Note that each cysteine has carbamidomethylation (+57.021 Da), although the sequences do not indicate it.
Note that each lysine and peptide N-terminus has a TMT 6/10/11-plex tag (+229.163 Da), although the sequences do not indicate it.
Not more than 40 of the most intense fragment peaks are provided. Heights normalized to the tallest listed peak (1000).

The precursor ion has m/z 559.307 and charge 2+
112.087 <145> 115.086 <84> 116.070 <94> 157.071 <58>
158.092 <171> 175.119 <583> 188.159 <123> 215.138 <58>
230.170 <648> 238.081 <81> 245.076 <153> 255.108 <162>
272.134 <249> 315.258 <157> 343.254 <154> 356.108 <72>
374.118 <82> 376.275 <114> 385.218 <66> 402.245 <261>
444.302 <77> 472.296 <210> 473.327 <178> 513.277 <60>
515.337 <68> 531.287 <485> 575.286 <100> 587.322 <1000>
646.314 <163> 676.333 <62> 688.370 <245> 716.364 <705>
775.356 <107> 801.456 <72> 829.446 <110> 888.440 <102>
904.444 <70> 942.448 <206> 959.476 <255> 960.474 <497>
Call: LEDELNR
Probability: 70%
Next best: IEDELNR (15%); LEDEINR (15%)
I/L variants: identical fragment masses.
Neutral mass: 1116.599 Da
Peak assignments, assuming the first: 175.119 (y1), 402.245 (y3), 531.287 (y4), 646.314 (y5), 775.356 (y6), 343.254 (b1), 472.296 (b2), 587.322 (b3), 716.364 (b4), 829.446 (b5), 158.092 (y1-NH3), 272.134 (y2-NH3), 385.218 (y3-NH3), 513.277 (y4-H2O), 315.258 (a1), 444.302 (a2), 688.370 (a4), 801.456 (a5), 245.076 (internal ED), 356.108 (internal EDE-H2O), 374.118 (internal EDE), 112.087 (R-NH3 immonium), 230.170 (intact tag)

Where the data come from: The sample was obtained from Homo sapiens. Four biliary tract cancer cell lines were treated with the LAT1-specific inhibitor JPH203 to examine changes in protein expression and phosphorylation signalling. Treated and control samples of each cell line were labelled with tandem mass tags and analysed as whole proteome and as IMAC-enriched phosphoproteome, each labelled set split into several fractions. Conditions of this sample: strain: KKU-213; material: biliary tract cancer cells; extract: whole proteome. enzyme=trypsin. For these measurements the instrument was Q Exactive.